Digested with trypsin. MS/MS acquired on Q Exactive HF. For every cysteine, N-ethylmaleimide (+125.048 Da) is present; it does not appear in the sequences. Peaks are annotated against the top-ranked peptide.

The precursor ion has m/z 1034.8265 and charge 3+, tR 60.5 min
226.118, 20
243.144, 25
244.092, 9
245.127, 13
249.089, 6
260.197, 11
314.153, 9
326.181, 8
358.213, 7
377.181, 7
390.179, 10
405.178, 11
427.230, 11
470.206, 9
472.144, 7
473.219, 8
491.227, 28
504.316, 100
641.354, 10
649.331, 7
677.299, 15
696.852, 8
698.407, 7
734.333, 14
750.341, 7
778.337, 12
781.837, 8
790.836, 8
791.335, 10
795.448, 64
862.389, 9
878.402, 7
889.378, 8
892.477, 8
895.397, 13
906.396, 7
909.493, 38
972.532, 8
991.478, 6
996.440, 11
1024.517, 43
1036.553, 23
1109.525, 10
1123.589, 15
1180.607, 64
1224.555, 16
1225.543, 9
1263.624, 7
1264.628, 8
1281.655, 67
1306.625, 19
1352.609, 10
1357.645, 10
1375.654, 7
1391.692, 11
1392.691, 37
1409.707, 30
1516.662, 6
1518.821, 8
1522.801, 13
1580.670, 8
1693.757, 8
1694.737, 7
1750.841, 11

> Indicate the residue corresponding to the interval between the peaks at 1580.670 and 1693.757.
The difference is 113.087, which corresponds to leucine or isoleucine (L/I), residue mass 113.084.

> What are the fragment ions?
- y2, 260.197
- y4, 504.316
- y7, 795.448
- y8, 909.493
- y9, 1024.517
- y10, 1123.589
- y11, 1180.607
- y12, 1281.655
- y13, 1409.707
- y14, 1522.801
- y15, 1750.841
- y23++, 1306.625
- b2, 243.144
- b3, 390.179
- b4, 491.227
- b8, 895.397
- b9, 996.440
- b10, 1109.525
- b11, 1224.555
- b12, 1352.609
- b13, 1580.670
- b13++, 790.836
- b14, 1693.757
- y12-NH3, 1264.628
- y13-H2O, 1391.692
- y13-NH3, 1392.691
- y13-NH3++, 696.852
- b2-NH3, 226.118
- b3-CH4SO, 326.181
- b4-CH4SO, 427.230
- b4-H2O, 473.219
- b13-CH4SO, 1516.662
- b13-H2O++, 781.837
- int. DQ, 244.092
- int. PF, 245.127
- int. M(ox)T, 249.089
- int. PFI, 358.213
- int. KM(ox)T, 377.181
- int. PSGY, 405.178
- int. QCI, 470.206
- b13++ 13C, 791.335

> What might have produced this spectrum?
NKM(ox)TPSGYTLDQCIQTGVDNPGHPFIK
Probability correct: 99%

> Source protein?
Creatine kinase S-type, mitochondrial (Ckmt2, P09605), residues 78 to 104; it is shared, with other genes numbering 1.